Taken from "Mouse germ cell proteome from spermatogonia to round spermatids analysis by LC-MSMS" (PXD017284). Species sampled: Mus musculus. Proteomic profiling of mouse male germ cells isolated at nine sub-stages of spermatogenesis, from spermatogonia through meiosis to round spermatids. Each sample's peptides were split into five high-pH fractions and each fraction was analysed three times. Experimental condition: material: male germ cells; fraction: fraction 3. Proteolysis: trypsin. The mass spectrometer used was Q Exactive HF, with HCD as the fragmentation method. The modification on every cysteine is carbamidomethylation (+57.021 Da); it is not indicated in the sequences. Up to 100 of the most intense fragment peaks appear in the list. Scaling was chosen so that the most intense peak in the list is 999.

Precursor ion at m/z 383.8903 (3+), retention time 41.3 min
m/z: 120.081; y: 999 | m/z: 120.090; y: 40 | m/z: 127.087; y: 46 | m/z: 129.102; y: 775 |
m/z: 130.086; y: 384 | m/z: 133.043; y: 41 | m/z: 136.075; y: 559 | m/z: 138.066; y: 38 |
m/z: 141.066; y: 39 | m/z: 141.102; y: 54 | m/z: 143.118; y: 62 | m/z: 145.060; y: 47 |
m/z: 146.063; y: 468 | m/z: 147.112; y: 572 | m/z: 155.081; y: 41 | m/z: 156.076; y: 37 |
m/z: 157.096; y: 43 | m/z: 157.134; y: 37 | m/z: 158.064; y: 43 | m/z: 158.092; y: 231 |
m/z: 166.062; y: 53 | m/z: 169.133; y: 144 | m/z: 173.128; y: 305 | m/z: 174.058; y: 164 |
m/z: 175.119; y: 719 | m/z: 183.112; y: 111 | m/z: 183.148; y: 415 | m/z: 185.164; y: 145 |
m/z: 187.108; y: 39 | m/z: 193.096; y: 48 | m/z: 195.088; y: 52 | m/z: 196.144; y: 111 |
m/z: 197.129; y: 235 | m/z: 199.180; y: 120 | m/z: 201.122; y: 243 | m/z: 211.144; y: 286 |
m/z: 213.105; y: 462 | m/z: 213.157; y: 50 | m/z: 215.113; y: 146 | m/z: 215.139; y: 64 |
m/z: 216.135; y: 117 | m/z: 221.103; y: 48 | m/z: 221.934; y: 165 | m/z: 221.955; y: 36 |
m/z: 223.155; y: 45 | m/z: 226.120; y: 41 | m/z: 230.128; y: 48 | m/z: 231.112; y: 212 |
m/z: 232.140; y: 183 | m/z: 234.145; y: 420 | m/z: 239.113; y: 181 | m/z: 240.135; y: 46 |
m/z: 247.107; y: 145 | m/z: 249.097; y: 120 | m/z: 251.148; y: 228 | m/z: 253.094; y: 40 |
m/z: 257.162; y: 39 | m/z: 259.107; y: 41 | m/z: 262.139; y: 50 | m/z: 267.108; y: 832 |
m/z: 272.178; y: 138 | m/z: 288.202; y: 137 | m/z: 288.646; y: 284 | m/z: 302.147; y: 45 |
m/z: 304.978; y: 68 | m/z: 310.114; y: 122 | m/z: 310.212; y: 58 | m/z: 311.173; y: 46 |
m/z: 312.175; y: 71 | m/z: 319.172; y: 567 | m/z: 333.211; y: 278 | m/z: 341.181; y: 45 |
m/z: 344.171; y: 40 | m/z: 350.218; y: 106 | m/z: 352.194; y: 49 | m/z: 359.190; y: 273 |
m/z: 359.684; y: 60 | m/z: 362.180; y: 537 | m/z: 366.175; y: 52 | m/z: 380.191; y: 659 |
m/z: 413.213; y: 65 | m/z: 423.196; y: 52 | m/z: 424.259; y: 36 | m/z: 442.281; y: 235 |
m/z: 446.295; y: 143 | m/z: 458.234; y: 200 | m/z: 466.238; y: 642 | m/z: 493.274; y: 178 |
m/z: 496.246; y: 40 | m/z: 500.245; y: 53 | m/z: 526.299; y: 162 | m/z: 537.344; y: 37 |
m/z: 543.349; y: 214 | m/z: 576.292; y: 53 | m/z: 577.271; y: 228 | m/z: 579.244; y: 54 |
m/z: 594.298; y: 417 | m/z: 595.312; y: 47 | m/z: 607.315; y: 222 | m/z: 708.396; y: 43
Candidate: HEILNPLVSK [very high]
Molecular formula: C52H88N14O15
Calculated monoisotopic mass: 1148.6554 Da
Precursor error: -5.5 ppm
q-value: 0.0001
Protein's organism: Mus musculus
What each peak is:
147.112: y1
234.145: y2
333.211: y3
446.295: y4
543.349: y5
272.178: y5++
442.281: y8++
267.108: b2
380.191: b3
493.274: b4
607.315: b5
129.102: y1-H2O
130.086: y1-NH3
216.135: y2-H2O
215.139: y4-NH3++
249.097: b2-H2O
362.180: b3-H2O
344.171: b6-NH3++
239.113: a2
352.194: a3
310.212: internal-PLV